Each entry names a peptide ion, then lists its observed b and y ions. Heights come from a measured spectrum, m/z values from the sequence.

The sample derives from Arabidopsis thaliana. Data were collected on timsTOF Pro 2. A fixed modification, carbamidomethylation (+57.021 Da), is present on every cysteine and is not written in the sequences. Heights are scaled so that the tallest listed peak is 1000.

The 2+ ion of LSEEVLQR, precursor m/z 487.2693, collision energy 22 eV
515.330   1000 <y_4>
416.262   902 <y_3>
459.209   902 <b_4>
860.447   542 <y_7>
644.373   511 <y_5>
773.415   504 <y_6>

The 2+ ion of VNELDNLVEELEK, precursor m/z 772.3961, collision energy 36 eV
343.161   1000 <b_3>
746.393   908 <y_6>
571.272   890 <b_5>
389.239   752 <y_3>
1201.631   651 <y_10>
1088.547   642 <y_9>
456.245   605 <b_4>
973.520   532 <y_8>
1330.674   532 <y_11>
647.325   413 <y_5>

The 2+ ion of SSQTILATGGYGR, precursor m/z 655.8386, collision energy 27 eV
610.294   1000 <y_6>
452.225   809 <y_4>
509.247   766 <y_5>
303.130   741 <b_3>
794.416   741 <y_8>
1008.547   679 <y_10>
404.178   488 <b_4>
907.500   475 <y_9>
859.452   352 <b_9>
681.331   278 <y_7>
1136.606   247 <y_11>

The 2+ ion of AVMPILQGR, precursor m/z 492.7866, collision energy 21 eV
683.420   1000 <y_6>
814.460   724 <y_7>
586.367   495 <y_5>
360.199   458 <y_3>
473.283   255 <y_4>
913.529   203 <y_8>

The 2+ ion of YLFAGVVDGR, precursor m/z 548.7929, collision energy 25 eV
602.326   1000 <y_6>
820.431   709 <y_8>
347.167   641 <y_3>
277.155   574 <b_2>
446.236   443 <y_4>
424.223   346 <b_3>
651.350   253 <b_6>
673.363   194 <y_7>
545.304   190 <y_5>

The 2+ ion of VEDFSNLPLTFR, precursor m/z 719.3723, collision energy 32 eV
578.246   1000 <b_5>
692.289   729 <b_6>
536.319   681 <y_4>
860.499   638 <y_7>
633.372   551 <y_5>
947.531   546 <y_8>
805.373   411 <b_7>
746.456   395 <y_6>
1094.599   384 <y_9>
344.145   373 <b_3>
1209.626   319 <y_10>